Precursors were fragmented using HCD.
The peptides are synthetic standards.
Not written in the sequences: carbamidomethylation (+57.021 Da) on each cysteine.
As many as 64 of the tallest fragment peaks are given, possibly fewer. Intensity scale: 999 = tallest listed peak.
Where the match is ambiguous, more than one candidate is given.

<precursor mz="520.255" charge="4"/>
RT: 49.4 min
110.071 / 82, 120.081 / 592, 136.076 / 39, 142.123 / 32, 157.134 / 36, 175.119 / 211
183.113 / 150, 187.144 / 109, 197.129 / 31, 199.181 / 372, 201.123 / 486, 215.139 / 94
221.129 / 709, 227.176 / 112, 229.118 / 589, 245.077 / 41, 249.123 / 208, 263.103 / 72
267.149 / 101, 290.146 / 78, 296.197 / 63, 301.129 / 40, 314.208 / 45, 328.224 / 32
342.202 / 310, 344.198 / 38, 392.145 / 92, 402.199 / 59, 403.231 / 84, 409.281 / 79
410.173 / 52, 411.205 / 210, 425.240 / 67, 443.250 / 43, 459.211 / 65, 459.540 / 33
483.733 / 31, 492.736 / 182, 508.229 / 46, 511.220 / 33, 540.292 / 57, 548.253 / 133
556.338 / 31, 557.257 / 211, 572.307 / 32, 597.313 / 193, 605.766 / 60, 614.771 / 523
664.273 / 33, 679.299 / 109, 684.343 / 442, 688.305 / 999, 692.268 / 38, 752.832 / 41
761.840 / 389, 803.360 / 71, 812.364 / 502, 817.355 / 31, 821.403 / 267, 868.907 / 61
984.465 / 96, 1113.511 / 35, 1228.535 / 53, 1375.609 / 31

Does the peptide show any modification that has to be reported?
Modifications to report: none.

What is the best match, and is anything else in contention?
LDLITFFDEYHSGHIDR [confident]

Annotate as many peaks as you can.
175.119 -> y1; 290.146 -> y2; 403.231 -> y3; 540.292 -> y4; 597.313 -> y5; 684.343 -> y6; 821.403 -> y7; 411.205 -> y7^2+; 984.465 -> y8; 492.736 -> y8^2+; 1113.511 -> y9; 557.257 -> y9^2+; 1228.535 -> y10; 614.771 -> y10^2+; 1375.609 -> y11; 688.305 -> y11^2+; 459.211 -> y11^3+; 761.840 -> y12^2+; 508.229 -> y12^3+; 812.364 -> y13^2+; 868.907 -> y14^2+; 229.118 -> b2; 342.202 -> b3; 556.338 -> b5; 402.199 -> y7-H2O^2+; 483.733 -> y8-H2O^2+; 548.253 -> y9-H2O^2+; 605.766 -> y10-H2O^2+; 679.299 -> y11-H2O^2+; 752.832 -> y12-H2O^2+; 803.360 -> y13-H2O^2+; 201.123 -> a2; 314.208 -> a3; 187.144 -> IT-CO internal; 197.129 -> IT-H2O internal; 199.181 -> LI-CO internal; 215.139 -> IT internal; 221.129 -> TF-CO internal; 227.176 -> LI internal; 245.077 -> DE internal; 249.123 -> TF internal; 263.103 -> FD internal; 301.129 -> YH internal; 328.224 -> LIT internal; 392.145 -> FDE internal; 410.173 -> FFD internal; 443.250 -> DLIT internal; 511.220 -> TFFD internal; 110.071 -> imm(H); 120.081 -> imm(F); 136.076 -> imm(Y)

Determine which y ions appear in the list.
y1, y2, y3, y4, y5, y6, y7, y8, y9, y10, y11, y12, y13 and y14.